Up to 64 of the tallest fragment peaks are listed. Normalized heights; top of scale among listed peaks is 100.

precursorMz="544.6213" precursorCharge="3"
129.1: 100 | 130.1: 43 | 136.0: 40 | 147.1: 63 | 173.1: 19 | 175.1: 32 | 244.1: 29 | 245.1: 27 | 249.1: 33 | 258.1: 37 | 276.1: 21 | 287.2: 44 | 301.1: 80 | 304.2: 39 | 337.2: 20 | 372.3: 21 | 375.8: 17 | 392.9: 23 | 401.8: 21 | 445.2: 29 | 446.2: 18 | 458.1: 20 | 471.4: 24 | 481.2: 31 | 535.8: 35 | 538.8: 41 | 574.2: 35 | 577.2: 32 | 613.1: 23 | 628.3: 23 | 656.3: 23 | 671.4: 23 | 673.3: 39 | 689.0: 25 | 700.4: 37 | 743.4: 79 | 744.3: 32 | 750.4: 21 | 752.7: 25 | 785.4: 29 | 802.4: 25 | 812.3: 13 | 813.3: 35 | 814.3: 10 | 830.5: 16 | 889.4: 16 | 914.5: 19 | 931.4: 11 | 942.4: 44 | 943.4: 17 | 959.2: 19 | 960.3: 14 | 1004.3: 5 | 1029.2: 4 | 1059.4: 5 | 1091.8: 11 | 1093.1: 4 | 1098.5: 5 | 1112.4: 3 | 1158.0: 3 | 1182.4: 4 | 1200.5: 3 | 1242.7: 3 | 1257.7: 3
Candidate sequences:
  FRPLNDSEVVRGDK (confidence 99%)
Modified residues: none | Formula: C70H114N22O23 | Calculated mass: 1630.8427 Da | Explained intensity: 47% | Bonds covered: 8 of 13 | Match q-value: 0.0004 | Precursor neutral mass: 1630.842 Da | Residues whose order the peaks leave open: F1-R2, P3-L4, V10-D13
Matched peaks:
y1-H2O: 129.1
b6 or b13^2: 743.4
y1: 147.1
p-H2O^3: 538.8
y6: 673.3
b2: 304.2
b4^2: 258.1
y5: 574.2
y2-H2O: 244.1
y7-NH3: 785.4
y8^2: 445.2
y7: 802.4
b8-H2O^2: 471.4
b5: 628.3
y7-H2O^2: 392.9
y7^2: 401.8
a2: 276.1
b6^2: 372.3
y6^2: 337.2
b8: 959.2
y8: 889.4
b7: 830.5
b8 M+1: 960.3
y9: 1004.3

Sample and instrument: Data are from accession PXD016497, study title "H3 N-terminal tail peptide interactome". The sample derives from Xenopus laevis. Sample details: material: egg extract; extract: biotinylated H3.3 N-terminal tail peptide pull-down, streptavidin beads. Peptides were generated by digestion with trypsin. Data were collected with HCD fragmentation on Orbitrap Fusion. Low-resolution MS/MS; allow 0.5 m/z on fragment masses.